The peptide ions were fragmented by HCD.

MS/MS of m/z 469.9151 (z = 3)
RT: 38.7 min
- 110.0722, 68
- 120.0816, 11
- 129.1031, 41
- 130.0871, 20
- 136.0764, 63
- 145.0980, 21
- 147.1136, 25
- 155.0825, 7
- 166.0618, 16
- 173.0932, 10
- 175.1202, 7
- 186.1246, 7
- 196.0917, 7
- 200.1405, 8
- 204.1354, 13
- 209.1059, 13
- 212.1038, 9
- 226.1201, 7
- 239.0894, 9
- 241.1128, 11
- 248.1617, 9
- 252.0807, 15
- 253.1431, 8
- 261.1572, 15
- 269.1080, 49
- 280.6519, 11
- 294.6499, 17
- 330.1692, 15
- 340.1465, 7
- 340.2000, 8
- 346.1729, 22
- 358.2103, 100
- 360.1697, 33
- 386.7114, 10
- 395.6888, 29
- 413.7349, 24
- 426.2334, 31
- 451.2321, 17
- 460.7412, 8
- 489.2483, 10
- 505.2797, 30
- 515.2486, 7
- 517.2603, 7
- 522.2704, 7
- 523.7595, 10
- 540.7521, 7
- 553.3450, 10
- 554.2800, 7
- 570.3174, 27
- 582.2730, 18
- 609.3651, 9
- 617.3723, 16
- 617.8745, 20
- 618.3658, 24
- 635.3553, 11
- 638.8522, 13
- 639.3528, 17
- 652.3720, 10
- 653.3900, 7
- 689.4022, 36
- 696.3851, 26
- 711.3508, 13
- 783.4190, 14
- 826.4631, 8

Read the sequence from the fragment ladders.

The 3+ precursor at m/z 469.9151 corresponds to a neutral mass of 1406.723 Da.

y series, C-terminal end first, starting from the mass of water plus a proton (19.018):
y1 147.1136: +128.0958 = K
y2 204.1354: +57.0218 = G
y3 261.1572: +57.0218 = G
y4 358.2103: +97.0531 = P
y5 505.2797: +147.0694 = F
y6 618.3658: +113.0861 = L/I
y7 689.4022: +71.0364 = A
y8 826.4631: +137.0609 = H
Delta mass, final y ion to intact peptide (MH+): 581.27 = a stretch of undetermined residues

b-ion series, N-terminus onward, starting at 1.007 (a proton):
b2 269.1080: +268.1007 = possibly H + M (order not shown)
b3 340.1465: +71.0385 = A
b5 582.2730: +242.1265 = possibly E + L/I, or K + N (order not shown)

Partial sequence: [gap 268.1007]A[gap 242.1265]HALFPGGK. Mass does not tell L from I, so L stands for either.

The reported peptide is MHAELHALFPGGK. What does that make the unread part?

The gap of 268.1007 is MH, calculated 268.099.
The gap of 242.1265 is EL, calculated 242.127.
Its calculated mass is 1406.713 Da, and the precursor gives 1406.723.

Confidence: confident, 99%
Fragment assignments:
358.2103: y4+
110.0722: imm. H
269.1080: b2+
129.1031: y1-H2O+
689.4022: y7+
360.1697: b6++
426.2334: y12+++
505.2797: y5+
395.6888: b7++
570.3174: y11++
147.1136: y1+
618.3658: y6+
413.7349: y8++
130.0871: y1-NH3+
582.2730: b5+
451.2321: int(HAEL)
639.3528: y12++ M+1
261.1572: y3+
638.8522: y12++
209.1059: int(HA)
204.1354: y2+
241.1128: a2+
120.0816: imm. F
212.1038: int(PGG)
340.2000: y4-H2O+
826.4631: y8+
253.1431: y5++
186.1246: y2-H2O+
340.1465: b3+
155.0825: int(PG)
554.2800: a5+